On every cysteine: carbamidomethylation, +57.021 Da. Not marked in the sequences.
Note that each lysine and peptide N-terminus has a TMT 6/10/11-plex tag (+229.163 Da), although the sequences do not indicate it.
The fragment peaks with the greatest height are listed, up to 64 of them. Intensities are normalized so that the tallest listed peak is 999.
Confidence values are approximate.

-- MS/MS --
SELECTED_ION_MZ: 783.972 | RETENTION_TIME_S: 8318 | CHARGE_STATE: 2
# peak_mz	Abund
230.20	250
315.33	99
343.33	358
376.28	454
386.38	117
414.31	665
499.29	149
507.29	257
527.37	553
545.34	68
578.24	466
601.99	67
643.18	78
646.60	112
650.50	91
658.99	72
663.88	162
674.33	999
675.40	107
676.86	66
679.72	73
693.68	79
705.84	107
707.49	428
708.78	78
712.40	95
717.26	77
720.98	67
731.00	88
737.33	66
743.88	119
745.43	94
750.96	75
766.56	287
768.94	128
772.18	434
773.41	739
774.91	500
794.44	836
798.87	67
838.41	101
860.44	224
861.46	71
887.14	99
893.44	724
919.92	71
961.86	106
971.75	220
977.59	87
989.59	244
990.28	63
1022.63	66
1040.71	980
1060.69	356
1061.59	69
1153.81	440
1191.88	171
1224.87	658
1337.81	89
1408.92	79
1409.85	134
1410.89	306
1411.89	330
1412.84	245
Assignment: LALFVSEAMK
Assignment confidence: 99%
Explained intensity: 72%; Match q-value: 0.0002; From protein: Phosphomannomutase (PAPYR_774, A0ABQ8UYW3)
Ions assigned:
315.33: a1
343.33: b1
376.28: y1
386.38: a2
414.31: b2
499.29: a3
507.29: y2
527.37: b3
578.24: y3
646.60: a4
674.33: b4
675.40: b4 isotope
707.49: y4
745.43: a5
773.41: b5
774.91: prec-H2O++
794.44: y5
860.44: b6
861.46: b6 isotope
893.44: y6
971.75: b7-H2O
989.59: b7
1022.63: y7-H2O
1040.71: y7
1060.69: b8
1061.59: b8 isotope
1153.81: y8
1191.88: b9
1224.87: y9

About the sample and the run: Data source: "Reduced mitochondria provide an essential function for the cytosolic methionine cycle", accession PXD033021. The sample was taken from Paratrimastix pyriformis. Proteolysis was carried out with trypsin. Fragmentation by CID; spectra measured on Orbitrap Fusion. Low-resolution MS/MS; allow 0.5 m/z on fragment masses.